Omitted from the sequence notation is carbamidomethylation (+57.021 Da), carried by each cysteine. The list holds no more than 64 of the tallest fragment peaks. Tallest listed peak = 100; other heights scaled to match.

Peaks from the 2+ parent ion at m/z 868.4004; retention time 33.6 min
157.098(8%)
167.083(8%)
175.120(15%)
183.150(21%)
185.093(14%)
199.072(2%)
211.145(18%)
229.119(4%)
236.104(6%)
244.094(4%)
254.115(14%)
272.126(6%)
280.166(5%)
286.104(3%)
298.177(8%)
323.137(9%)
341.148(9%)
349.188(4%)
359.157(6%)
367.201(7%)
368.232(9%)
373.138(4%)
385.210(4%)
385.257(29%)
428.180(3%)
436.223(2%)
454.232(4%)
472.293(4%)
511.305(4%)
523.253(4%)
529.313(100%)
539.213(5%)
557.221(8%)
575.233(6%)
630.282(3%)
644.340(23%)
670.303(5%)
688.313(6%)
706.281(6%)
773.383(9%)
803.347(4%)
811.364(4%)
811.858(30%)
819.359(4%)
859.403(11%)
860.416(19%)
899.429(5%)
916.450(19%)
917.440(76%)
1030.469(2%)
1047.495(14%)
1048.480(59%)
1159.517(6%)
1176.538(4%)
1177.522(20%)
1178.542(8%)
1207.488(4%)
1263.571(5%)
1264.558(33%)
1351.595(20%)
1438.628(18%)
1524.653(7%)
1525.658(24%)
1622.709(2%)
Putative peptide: LPSSSSEMGSQ[+0.9840]DGSPLR (99%)
Chemical formula: C69H114N20O30S
Bonds covered: 15 of 16
Neutral mass: 1734.786 Da
Order taken from the database: P15-L16
Peak labels: y_5 = 529.313, y_9 = 917.440, y_10 = 1048.480, y_12 = 1264.558, y_16^2 = 811.858, y_3 = 385.257, y_15 = 1525.658, y_6 = 644.340, a_2 = 183.150, y_11 = 1177.522, y_13 = 1351.595, y_8 = 860.416, y_14 = 1438.628, b_2 = 211.145, y_1 = 175.120, int. PSS-18 = 254.115, int. PS = 185.093, parent-18^2 = 859.403, y_3-17 = 368.232, y_7 = 773.383, int. PS-18 = 167.083, b_3 = 298.177, int. PS-28 = 157.098, b_4-18 = 367.201, int. PSSSSE = 575.233, y_11-18 = 1159.517, b_7 = 688.313, int. PSS = 272.126, int. PSSS = 359.157, b_7-18 = 670.303, y_9-18 = 899.429, b_3-18 = 280.166, b_8 = 819.359, y_4 = 472.293, y_16-17^2 = 803.347, b_4 = 385.210, b_5-18 = 454.232, y_5-18 = 511.305, b_12 = 1207.488, y_10-18 = 1030.469, y_16 = 1622.709

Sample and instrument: Organism of origin: Homo sapiens. Enzyme: trypsin. Fragmentation type: HCD.